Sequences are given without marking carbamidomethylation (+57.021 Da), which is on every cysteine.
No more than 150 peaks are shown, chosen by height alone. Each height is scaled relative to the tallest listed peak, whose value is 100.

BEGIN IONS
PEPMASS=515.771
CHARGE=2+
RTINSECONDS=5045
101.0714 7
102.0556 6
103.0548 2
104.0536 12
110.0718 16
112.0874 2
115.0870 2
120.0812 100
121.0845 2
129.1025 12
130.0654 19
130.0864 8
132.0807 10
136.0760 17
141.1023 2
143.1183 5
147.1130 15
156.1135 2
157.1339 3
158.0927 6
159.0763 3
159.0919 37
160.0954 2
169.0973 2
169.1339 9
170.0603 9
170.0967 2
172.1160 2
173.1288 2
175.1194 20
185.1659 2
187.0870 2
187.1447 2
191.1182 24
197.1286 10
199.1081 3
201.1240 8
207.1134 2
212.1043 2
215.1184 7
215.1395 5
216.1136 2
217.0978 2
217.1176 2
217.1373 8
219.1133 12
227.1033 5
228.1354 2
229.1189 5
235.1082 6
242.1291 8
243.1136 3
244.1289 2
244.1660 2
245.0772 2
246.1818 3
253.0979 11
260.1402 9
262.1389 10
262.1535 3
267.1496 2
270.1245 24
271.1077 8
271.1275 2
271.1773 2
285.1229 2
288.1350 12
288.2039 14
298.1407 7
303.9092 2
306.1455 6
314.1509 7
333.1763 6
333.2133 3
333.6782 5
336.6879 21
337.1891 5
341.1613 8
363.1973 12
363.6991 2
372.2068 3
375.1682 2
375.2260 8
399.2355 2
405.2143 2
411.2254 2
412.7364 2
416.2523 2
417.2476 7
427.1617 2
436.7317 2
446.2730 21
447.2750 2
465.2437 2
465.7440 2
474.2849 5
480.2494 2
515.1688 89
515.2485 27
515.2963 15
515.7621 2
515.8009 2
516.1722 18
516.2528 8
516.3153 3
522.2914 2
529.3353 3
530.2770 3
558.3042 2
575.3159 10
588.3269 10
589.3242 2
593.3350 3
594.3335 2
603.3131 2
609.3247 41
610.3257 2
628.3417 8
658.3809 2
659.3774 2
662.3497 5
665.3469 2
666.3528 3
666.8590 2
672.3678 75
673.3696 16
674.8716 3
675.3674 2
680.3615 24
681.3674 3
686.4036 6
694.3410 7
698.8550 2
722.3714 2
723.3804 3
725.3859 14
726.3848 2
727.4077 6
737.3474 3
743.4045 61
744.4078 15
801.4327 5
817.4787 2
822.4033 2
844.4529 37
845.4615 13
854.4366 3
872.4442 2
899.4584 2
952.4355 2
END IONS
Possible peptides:
1. WTAPEALSR, very strong, 99%
Molecular formula: C46H71N13O14
Monoisotopic mass: 1029.5243 Da
Intensity explained: 34%
Bond coverage: 7 of 8
From protein: Protein-tyrosine kinase 6 (PTK6, Q13882)
Residues the ladder does not order: A6-L7
Explained peaks: 175.1194 [y1], 262.1535 [y2], 446.2730 [y4], 575.3159 [y5], 672.3678 [y6], 336.6879 [y6^2+], 743.4045 [y7], 372.2068 [y7^2+], 844.4529 [y8], 288.1350 [b2], 158.0927 [y1-17], 363.1973 [y7-18^2+], 270.1245 [b2-18], 341.1613 [b3-18], 260.1402 [a2], 298.1407 [APE internal], 411.2254 [PEAL internal], 102.0556 [Imm-E], 112.0874 [Imm-R-17], 159.0919 [Imm-W], 160.0954 [Imm-W 13C], 271.1275 [b2-18 13C], 337.1891 [y6^2+ 13C], 363.6991 [y7-18^2+ 13C], 447.2750 [y4 13C], 673.3696 [y6 13C], 744.4078 [y7 13C], 845.4615 [y8 13C]

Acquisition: In terms of species, the sample is from Homo sapiens. Peptides were generated by digestion with trypsin. Fragmented using HCD.